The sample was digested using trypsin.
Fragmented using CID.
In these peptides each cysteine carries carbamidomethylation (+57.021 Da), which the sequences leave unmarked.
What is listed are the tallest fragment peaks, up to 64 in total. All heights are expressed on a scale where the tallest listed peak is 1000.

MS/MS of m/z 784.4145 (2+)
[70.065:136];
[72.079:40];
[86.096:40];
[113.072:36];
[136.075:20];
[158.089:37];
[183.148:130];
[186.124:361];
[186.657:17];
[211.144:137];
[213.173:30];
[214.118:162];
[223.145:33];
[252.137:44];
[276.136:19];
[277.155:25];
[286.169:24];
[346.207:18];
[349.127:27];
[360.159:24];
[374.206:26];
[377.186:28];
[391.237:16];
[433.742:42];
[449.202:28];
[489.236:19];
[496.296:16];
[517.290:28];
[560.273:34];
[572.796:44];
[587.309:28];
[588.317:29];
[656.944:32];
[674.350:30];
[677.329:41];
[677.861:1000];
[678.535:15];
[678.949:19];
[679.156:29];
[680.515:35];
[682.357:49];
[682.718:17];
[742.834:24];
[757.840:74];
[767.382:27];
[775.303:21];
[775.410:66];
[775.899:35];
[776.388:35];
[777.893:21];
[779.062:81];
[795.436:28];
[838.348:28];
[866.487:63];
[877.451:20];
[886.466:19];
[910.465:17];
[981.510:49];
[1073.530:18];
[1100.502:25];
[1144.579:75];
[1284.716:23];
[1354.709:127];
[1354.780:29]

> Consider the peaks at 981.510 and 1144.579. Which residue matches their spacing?
Difference 163.069, in line with tyrosine (Y) (residue mass 163.063).

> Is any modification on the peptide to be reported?
Yes. Modification(s): deamidation on N6.

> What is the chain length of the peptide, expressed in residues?
It has 14 residues.

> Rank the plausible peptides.
NVPLYN(+0.98)AIGEHALR
Confidence in the match: 0.99

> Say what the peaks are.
{"immonium P": 70.065, "immonium V": 72.079, "immonium L/I": 86.096, "immonium Y": 136.075, "y1-NH3": 158.089, "internal PL-CO": 183.148, "a2": 186.124, "internal PL": 211.144, "b2": 214.118, "internal LY": 277.155, "internal PLY": 374.206, "y8++": 433.742, "internal PLYN(+0.98)": 489.236, "y4": 496.296, "internal PLYN(+0.98)A": 560.273, "y10++": 572.796, "b5": 587.309, "y12++": 677.861, "y6": 682.357, "precursor-H2O++": 775.410, "precursor-NH3++": 775.899, "y7": 795.436, "y8": 866.487, "b8": 886.466, "y9": 981.510, "y10": 1144.579, "y12": 1354.709}

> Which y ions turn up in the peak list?
y4, y6, y7, y8, y9, y10 and y12.

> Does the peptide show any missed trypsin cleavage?
Zero missed sites.

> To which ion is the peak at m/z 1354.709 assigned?
You are looking at y12 at m/z 1354.709, which corresponds to the last 12 residues (PLYNAIGEHALR), charge 1+.